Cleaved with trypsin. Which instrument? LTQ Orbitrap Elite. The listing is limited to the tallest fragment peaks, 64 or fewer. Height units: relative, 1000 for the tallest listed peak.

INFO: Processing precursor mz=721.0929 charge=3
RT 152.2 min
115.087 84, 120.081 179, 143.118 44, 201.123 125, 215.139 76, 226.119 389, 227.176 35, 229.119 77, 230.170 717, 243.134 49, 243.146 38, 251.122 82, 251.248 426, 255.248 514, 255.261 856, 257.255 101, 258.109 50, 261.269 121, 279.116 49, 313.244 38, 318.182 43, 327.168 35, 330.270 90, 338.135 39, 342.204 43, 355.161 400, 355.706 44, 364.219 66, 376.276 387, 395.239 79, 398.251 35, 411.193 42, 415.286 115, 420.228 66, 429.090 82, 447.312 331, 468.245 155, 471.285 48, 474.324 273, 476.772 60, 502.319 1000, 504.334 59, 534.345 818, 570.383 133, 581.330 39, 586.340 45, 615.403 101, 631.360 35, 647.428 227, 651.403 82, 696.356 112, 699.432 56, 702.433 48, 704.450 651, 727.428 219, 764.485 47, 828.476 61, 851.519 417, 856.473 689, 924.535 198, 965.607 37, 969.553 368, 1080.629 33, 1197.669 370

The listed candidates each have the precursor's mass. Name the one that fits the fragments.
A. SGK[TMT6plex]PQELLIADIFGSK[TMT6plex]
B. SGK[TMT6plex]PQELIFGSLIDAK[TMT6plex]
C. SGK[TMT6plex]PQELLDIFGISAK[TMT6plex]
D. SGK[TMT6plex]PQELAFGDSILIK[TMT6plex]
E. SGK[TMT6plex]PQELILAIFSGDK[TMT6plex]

The answer is C. The number of matched b and y ions is 6 for A, 7 for B, 12 for C, 6 for D and 7 for E.

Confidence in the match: firm
Fragment assignments:
120.081 immonium F
201.123 internal IS
215.139 internal EL-CO
226.119 internal PQ
227.176 internal LL
229.119 internal LD
230.170 whole tag
243.134 internal EL
258.109 internal QE
318.182 internal IFG
342.204 internal LLD
355.161 internal PQE
355.706 b5-NH3^2
364.219 b5^2
376.276 y1
415.286 internal GK[TMT6plex]
420.228 b6-NH3^2
447.312 y2
468.245 internal PQEL
474.324 a3
476.772 b7-NH3^2
502.319 b3
534.345 y3
581.330 internal PQELL
647.428 y4
696.356 internal PQELLD
699.432 a5
704.450 y5
727.428 b5
828.476 a6
851.519 y6
856.473 b6
969.553 b7
1197.669 b9